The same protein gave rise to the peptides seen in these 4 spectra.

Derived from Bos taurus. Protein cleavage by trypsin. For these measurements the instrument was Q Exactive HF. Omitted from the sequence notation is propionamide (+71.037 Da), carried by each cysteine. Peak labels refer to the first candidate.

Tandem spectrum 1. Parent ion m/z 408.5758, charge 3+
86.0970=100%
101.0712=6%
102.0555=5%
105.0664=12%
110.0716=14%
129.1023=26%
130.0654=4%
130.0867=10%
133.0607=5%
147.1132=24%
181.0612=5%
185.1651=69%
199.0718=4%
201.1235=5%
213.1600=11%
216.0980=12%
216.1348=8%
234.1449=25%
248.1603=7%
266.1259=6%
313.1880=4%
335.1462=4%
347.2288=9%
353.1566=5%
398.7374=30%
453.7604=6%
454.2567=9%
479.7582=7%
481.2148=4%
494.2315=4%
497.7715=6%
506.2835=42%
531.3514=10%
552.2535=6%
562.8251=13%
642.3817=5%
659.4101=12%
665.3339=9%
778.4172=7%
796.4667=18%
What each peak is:
y_1: 147.11
y_2: 234.14
y_3: 347.23
y_5: 531.35
y_6: 659.41
y_7: 796.47
y_7²⁺: 398.74
y_9²⁺: 506.28
y_10²⁺: 562.83
b_2: 213.16
y_1-H2O: 129.10
y_1-NH3: 130.09
y_2-H2O: 216.13
y_6-NH3: 642.38
y_8-H2O²⁺: 453.76
y_8-NH3²⁺: 454.26
y_9-NH3²⁺: 497.77
a_2: 185.17
internal-IS: 201.12
internal-SQ: 216.10
internal-QH: 266.13
internal-QAL: 313.19
internal-SQH-H2O: 335.15
internal-SQH: 353.16
internal-SQHQ: 481.21
immonium L/I: 86.10
immonium Q: 101.07
immonium H: 110.07
First choice: VISQHQALLSK
Probability: 99%

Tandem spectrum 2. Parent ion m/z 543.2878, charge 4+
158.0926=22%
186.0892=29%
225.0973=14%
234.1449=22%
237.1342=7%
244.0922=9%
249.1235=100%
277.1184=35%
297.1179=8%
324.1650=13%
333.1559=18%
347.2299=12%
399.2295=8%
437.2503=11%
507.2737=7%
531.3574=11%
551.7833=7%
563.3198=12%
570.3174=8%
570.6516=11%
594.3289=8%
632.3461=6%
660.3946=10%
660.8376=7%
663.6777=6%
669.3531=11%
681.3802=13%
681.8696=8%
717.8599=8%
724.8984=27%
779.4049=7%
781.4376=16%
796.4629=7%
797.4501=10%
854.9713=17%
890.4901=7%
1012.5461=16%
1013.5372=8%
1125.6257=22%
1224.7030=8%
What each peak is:
y_2: 234.14
y_3: 347.23
y_5: 531.36
y_6: 660.39
y_7: 797.45
y_7²⁺: 399.23
y_9: 1012.55
y_10: 1125.63
y_10²⁺: 563.32
y_11: 1224.70
y_12²⁺: 681.38
y_13²⁺: 724.90
y_14²⁺: 781.44
y_15²⁺: 854.97
y_15³⁺: 570.32
y_16²⁺: 890.49
b_2: 277.12
a_2: 249.12
internal-NA-CO: 158.09
internal-NA: 186.09
internal-SH: 225.10
internal-HV: 237.13
internal-EN: 244.09
internal-SHV: 324.17
internal-NAF: 333.16
internal-LSHV: 437.25
y_15³⁺ isotope: 570.65
First choice: FENAFLSHVISQHQ(deam)ALLSK
Probability: 98%

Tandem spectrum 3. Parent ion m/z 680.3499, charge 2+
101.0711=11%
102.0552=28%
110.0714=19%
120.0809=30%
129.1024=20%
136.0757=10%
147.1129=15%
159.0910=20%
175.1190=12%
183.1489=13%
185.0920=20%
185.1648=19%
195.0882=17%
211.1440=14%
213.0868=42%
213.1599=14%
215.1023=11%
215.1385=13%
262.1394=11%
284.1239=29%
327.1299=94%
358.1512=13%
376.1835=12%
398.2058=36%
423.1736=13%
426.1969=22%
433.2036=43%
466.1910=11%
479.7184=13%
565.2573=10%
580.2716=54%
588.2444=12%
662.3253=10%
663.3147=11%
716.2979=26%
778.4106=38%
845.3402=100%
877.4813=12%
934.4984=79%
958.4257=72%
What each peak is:
y_1: 147.11
y_2: 262.14
y_3: 376.18
y_4: 433.20
y_5: 580.27
y_7: 778.41
y_8: 877.48
y_9: 934.50
b_2: 213.09
b_3: 327.13
b_4: 426.20
y_1-H2O: 129.10
b_5-NH3: 466.19
b_6-NH3: 565.26
a_2: 185.09
a_4: 398.21
immonium F: 120.08
First choice: PDNVGVVVFGNDK
Probability: 99%

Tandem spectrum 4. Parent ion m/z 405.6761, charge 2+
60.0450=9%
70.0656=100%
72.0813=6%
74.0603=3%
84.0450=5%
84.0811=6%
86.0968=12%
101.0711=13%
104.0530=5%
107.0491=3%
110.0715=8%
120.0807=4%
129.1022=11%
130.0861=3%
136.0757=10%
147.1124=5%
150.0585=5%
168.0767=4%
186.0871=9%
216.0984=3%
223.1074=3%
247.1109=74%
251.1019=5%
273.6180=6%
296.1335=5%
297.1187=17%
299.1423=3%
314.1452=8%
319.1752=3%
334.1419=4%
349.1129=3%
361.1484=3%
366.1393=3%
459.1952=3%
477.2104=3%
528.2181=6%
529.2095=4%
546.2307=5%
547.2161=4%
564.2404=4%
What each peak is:
y_1: 150.06
y_2: 247.11
y_3: 334.14
b_2: 186.09
b_3: 314.15
b_4: 477.21
b_5: 564.24
b_2-H2O: 168.08
b_3-H2O: 296.13
b_3-NH3: 297.12
b_4-H2O: 459.20
b_5-H2O: 546.23
b_5-NH3: 547.22
a_1: 101.07
internal-YS-CO: 223.11
internal-YS: 251.10
immonium S: 60.05
immonium P: 70.07
immonium Q-NH3: 84.05
immonium M: 104.05
immonium Y: 136.08
First choice: QGQYSPM
Probability: 98%

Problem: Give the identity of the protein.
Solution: ATP synthase F(1) complex subunit alpha, mitochondrial (ATP5F1A, P19483).

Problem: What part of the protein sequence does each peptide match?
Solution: PDNVGVVVFGNDK (111-123), QGQYSPM (473-479), FENAFLSHVISQHQALLSK (507-525), VISQHQALLSK (515-525).

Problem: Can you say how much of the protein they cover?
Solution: Coverage by residue: 39 of 553 (7%).